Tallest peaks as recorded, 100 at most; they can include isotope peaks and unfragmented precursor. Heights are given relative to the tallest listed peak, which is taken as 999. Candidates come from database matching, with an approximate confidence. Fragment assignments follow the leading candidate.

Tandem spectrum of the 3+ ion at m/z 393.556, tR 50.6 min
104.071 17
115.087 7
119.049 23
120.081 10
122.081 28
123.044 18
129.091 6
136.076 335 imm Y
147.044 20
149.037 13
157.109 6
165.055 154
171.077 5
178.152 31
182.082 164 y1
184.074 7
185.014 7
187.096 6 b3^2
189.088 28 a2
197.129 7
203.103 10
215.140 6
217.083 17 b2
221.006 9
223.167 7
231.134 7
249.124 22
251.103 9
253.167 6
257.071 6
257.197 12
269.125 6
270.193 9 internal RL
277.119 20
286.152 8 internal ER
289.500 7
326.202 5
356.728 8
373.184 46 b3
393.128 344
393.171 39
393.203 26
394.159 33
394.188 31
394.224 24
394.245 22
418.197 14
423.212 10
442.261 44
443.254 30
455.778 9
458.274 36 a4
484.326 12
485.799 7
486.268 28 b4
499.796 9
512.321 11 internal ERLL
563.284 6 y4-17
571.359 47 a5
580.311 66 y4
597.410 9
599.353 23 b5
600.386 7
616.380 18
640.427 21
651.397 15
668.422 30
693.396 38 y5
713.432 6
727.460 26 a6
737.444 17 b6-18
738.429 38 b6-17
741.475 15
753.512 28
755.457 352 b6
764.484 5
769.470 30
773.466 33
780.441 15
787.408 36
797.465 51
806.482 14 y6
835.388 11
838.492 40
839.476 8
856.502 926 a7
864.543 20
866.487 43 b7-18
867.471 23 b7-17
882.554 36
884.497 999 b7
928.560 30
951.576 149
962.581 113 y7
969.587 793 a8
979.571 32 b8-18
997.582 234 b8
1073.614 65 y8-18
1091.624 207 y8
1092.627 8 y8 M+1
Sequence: SERLLRELY - 99%
Modified residues: none; Bonds covered: 8 of 8; From protein: Asparagine synthetase [glutamine-hydrolyzing] (ASNS, P08243); Protein's organism: Homo sapiens; Measured neutral mass: 1177.646 Da

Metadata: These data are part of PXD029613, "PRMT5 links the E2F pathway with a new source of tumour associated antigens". The sample was obtained from Homo sapiens. The workflow contained no protease digestion step. Data were collected on Orbitrap Fusion Lumos.